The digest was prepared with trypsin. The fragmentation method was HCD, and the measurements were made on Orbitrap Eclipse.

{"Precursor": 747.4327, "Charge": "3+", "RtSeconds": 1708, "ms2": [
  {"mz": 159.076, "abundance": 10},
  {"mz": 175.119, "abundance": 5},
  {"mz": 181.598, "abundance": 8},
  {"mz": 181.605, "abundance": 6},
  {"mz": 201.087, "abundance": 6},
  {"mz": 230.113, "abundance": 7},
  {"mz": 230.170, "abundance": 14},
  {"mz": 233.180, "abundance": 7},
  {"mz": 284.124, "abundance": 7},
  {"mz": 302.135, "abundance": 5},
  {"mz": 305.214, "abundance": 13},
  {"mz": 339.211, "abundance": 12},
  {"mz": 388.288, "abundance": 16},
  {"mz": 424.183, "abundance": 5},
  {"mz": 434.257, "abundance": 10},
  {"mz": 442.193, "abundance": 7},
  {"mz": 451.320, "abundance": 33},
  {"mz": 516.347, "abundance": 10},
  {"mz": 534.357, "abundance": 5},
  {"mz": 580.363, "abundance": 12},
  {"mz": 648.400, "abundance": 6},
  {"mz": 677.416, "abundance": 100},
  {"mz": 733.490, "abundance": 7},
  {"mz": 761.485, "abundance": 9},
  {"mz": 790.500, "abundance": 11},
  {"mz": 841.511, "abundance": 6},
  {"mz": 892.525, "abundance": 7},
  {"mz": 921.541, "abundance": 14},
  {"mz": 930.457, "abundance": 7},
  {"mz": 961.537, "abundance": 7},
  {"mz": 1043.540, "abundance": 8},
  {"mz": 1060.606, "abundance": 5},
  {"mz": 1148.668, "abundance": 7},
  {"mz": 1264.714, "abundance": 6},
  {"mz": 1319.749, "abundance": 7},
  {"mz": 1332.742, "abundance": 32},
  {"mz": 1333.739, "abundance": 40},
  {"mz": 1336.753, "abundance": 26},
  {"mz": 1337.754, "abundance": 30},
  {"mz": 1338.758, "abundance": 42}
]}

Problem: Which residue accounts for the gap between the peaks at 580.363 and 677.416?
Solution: The two peaks differ by 97.053; this matches proline (P), residue mass 97.053.

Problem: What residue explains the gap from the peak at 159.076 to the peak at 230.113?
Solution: Peak-to-peak difference 71.037; matches alanine (A), residue mass 71.037.

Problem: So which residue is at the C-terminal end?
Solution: Lysine (K).

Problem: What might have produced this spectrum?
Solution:
  SAAETVTK(tmtpro)GGIMLPEK(tmtpro)	99%

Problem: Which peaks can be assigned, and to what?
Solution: 159.076: b(2), 230.113: b(3), 284.124: internal AET-18, 302.135: internal AET, 305.214: tag ion, 339.211: y(3)^2+, 442.193: b(5)-18, 451.320: y(1), 580.363: y(2), 648.400: internal TK(tmtpro)GG, 677.416: y(3), 790.500: y(4), 841.511: y(10)^2+, 921.541: y(5), 1148.668: y(8), 1319.749: b(11)

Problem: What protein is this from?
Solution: 10 kDa heat shock protein, mitochondrial (Hspe1, Q64433), residues 21 to 36 (not unique: other genes encoding it, 1).

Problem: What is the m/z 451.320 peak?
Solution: The ion y(1) accounts for m/z 451.320: the last residue (K), charge 1+.